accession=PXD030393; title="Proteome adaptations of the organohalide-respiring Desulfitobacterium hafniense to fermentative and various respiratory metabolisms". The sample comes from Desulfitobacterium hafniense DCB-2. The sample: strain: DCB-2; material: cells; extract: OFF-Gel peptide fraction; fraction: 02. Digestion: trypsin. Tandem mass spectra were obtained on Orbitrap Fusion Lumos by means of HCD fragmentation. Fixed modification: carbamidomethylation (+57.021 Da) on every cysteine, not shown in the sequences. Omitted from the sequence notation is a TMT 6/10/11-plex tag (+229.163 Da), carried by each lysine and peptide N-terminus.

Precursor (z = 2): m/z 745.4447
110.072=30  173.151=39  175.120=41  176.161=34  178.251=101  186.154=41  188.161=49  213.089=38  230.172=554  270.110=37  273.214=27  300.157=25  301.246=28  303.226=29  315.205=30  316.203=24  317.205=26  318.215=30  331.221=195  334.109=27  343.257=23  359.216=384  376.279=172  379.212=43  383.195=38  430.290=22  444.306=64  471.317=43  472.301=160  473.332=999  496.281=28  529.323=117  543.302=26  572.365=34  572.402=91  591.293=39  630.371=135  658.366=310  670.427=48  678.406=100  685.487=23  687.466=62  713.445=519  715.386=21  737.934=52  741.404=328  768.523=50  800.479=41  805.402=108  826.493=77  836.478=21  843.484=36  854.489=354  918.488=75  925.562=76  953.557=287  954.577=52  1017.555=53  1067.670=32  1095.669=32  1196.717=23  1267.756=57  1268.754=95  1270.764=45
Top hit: ELGEM[+15.9949]LVPK [high]
Error: +8.1 ppm
Share of listed intensity explained: 74%
Bond coverage: 8 of 8
Species: Desulfitobacterium hafniense
Order not fixed by the main ion series: none
Matched peaks:
110.072=30[?]  173.151=39[?]  175.120=41[?]  176.161=34[?]  178.251=101[?]  186.154=41[?]  188.161=49[?]  213.089=38[?]  230.172=554[intact tag]  270.110=37[?]  273.214=27[?]  300.157=25[internal LGE]  301.246=28[?]  303.226=29[?]  315.205=30[?]  316.203=24[?]  317.205=26[?]  318.215=30[?]  331.221=195[a1]  334.109=27[internal GEM[+15.9949]]  343.257=23[?]  359.216=384[b1]  376.279=172[y1]  379.212=43[?]  383.195=38[?]  430.290=22[?]  444.306=64[a2]  471.317=43[?]  472.301=160[b2]  473.332=999[y2]  496.281=28[?]  529.323=117[b3]  543.302=26[?]  572.365=34[?]  572.402=91[y3]  591.293=39[?]  630.371=135[a4]  658.366=310[b4]  670.427=48[?]  678.406=100[?]  685.487=23[y4]  687.466=62[?]  713.445=519[prec-CH4SO 2+]  715.386=21[?]  737.934=52[?]  741.404=328[b5-CH4SO]  768.523=50[y5-CH4SO]  800.479=41[?]  805.402=108[b5]  826.493=77[?]  836.478=21[?]  843.484=36[?]  854.489=354[b6-CH4SO]  918.488=75[b6]  925.562=76[?]  953.557=287[b7-CH4SO]  954.577=52[?]  1017.555=53[b7]  1067.670=32[y8-CH4SO]  1095.669=32[?]  1196.717=23[?]  1267.756=57[?]  1268.754=95[?]  1270.764=45[?]